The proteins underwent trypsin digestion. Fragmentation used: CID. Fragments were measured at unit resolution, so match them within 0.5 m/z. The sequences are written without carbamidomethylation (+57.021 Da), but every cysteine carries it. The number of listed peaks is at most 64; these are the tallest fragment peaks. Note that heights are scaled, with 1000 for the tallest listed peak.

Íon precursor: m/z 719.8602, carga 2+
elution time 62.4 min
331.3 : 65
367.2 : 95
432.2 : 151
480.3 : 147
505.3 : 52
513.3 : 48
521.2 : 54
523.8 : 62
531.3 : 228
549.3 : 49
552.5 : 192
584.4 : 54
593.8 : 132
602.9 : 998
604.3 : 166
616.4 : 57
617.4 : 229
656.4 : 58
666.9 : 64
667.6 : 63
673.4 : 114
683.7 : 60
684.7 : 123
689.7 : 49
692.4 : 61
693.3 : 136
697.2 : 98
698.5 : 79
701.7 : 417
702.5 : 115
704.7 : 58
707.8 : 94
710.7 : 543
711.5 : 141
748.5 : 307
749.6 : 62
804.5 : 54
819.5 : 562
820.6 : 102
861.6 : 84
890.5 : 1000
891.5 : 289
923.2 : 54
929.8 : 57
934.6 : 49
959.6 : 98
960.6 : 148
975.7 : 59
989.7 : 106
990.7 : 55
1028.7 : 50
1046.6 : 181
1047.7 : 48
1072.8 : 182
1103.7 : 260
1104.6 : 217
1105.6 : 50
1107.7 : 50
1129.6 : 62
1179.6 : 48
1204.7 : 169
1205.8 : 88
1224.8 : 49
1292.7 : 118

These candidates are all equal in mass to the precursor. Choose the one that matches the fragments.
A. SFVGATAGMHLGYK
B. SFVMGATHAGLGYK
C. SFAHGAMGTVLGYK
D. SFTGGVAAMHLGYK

The peptide is SFTGGVAAMHLGYK (D). b and y ions matched in the spectrum: 11 for A, 10 for B, 9 for C and 18 for D.

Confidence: confident
Fragment annotation: 890.5 -> y(8), 602.9 -> y(12)++, 819.5 -> y(7), 710.7 -> precursor-H2O++, 748.5 -> y(6), 891.5 -> y(8) isotope, 1103.7 -> y(11), 617.4 -> y(5), 531.3 -> b(6)-H2O, 1104.6 -> y(11) isotope, 552.5 -> y(11)++, 1046.6 -> y(10), 1204.7 -> y(12), 432.2 -> b(5)-H2O, 480.3 -> y(4), 1292.7 -> b(13), 673.4 -> b(8)-H2O, 989.7 -> y(9), 820.6 -> y(7) isotope, 959.6 -> b(10), 367.2 -> y(3), 1205.8 -> y(12) isotope, 523.8 -> y(10)++, 1129.6 -> b(12), 749.6 -> y(6) isotope, 990.7 -> y(9) isotope, 804.5 -> b(9)-H2O, 1028.7 -> y(10)-H2O, 549.3 -> b(6), 1047.7 -> y(10) isotope